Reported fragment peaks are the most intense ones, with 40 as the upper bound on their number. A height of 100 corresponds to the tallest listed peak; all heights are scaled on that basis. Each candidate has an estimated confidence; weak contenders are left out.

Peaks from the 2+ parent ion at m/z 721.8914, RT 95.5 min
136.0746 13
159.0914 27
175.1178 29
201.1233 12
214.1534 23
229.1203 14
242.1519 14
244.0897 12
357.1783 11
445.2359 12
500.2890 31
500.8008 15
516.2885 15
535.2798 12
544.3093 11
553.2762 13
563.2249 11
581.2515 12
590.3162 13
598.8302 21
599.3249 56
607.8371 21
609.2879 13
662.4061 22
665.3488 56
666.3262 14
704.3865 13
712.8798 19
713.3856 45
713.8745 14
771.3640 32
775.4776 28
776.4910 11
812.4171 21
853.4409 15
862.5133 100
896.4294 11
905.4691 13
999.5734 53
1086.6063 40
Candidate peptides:
1. IDQSHSLNLFLR | 99%
Calculated mass: 1441.7678 Da
Mass error: +0.3 ppm
Bonds covered: 8 of 11
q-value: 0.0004
Order taken from the database: N8-L11
Annotation: y(7) 862.5133; y(10)-NH3++ 599.3249; y(11)++ 665.3488; y(8) 999.5734; precursor-NH3++ 713.3856; y(9) 1086.6063; y(8)++ 500.2890; y(1) 175.1178; y(6) 775.4776; y(5) 662.4061; y(10)-H2O++ 598.8302; y(10)++ 607.8371; precursor-H2O++ 712.8798; b(2) 229.1203; a(2) 201.1233; b(3) 357.1783

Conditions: Sample details: organism: Saccharomyces cerevisiae. Digest: trypsin. The data were collected using HCD fragmentation.